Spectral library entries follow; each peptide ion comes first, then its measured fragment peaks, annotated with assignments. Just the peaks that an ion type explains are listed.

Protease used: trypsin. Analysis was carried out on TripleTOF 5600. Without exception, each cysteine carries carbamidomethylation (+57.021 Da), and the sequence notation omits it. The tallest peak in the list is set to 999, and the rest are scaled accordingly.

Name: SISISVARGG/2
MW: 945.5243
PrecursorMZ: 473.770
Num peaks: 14
173.128 566 a2+
201.121 179 b2+
270.143 160 b3-H2O+
272.132 51 y3-NH3+
288.156 147 b3+
343.172 51 y4-NH3+
360.192 57 y4+
383.230 62 b4-H2O+
459.270 78 y5+
529.268 23 y6-NH3+
546.300 504 y6+
659.386 185 y7+
728.414 25 y8-H2O+
746.414 999 y8+
How sure: 0.99

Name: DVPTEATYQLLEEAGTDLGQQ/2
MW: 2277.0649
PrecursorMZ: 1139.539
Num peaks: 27
147.074 38 y1+
275.137 71 y2+
328.150 42 PTE internal
332.153 80 y3+
445.243 57 y4+
661.305 71 y6+
714.341 52 b7+
718.335 279 y7+
789.377 289 y8+
859.388 57 b8-H2O+
918.419 223 y9+
1005.461 99 b9+
1029.443 68 y10-H2O+
1047.469 195 y10+
1118.542 175 b10+
1160.527 146 y11+
1231.618 270 b11+
1273.628 104 y12+
1360.652 189 b12+
1401.713 67 y13+
1489.714 217 b13+
1560.762 155 b14+
1564.754 42 y14+
1617.755 80 b15+
1718.800 65 b16+
1833.843 42 b17+
2278.092 999 precursor+
How sure: 0.99